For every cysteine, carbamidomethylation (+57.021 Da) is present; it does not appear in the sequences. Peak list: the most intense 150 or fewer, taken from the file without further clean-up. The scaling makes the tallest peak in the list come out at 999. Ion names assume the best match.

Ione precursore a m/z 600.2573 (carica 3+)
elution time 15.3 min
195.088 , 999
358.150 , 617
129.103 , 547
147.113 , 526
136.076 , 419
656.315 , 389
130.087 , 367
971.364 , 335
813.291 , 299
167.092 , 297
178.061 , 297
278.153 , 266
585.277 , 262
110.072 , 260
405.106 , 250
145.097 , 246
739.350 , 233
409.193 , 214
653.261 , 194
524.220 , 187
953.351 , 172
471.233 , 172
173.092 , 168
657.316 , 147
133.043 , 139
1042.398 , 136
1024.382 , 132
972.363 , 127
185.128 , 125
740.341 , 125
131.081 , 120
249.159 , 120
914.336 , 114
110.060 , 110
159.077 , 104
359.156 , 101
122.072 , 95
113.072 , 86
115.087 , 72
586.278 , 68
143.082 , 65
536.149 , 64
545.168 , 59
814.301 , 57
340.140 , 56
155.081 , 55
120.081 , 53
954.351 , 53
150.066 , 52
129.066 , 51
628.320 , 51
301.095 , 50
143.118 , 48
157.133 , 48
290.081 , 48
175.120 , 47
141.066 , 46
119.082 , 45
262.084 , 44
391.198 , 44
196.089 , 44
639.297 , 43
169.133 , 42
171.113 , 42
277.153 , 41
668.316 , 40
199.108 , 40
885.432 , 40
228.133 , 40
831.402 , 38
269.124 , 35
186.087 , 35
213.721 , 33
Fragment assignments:
y1	147.113
y2	278.153
y3	409.193
y4	524.220
y5	653.261
y6	813.291
y7	914.336
y8	971.364
y9	1042.398
b2	195.088
b3	358.150
b4	471.233
b5	585.277
b6	656.315
y1-H2O	129.103
y1-NH3	130.087
y8-H2O	953.351
y9-H2O	1024.382
b3-H2O	340.140
b7-H2O	739.350
b7-NH3	740.341
a2	167.092
a6	628.320
internal AG	129.066
internal GT-CO	131.081
internal GT-H2O	141.066
internal AT-CO	145.097
internal AT-H2O	155.081
internal GT	159.077
internal AT	173.092
internal NA	186.087
internal LN	228.133
internal YL-CO	249.159
internal TC	262.084
internal YL	277.153
internal CE	290.081
internal YLN	391.198
internal CED	405.106
internal CEDM	536.149
imm(H)	110.072
imm(C(cam))	133.043
imm(Y)	136.076
b2 13C	196.089
b3 13C	359.156
b5 13C	586.278
b6 13C	657.316
y6 13C	814.301
y8-H2O 13C	954.351
y8 13C	972.363
ID: GHYLNATAGTCEDMMK (prob. 0.99)
Calculated mass: 1797.7484 Da | Error: +0.9 ppm | Share of listed intensity explained: 86% | Cleavages seen: 14 of 15 | From protein: Ribulose bisphosphate carboxylase large chain (rbcL, A0A0G2QXK2) | Location: 237-252 | Measured neutral mass: 1797.750 Da

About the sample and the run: Peptides were produced with trypsin as the protease. The mass spectrometer was Q Exactive.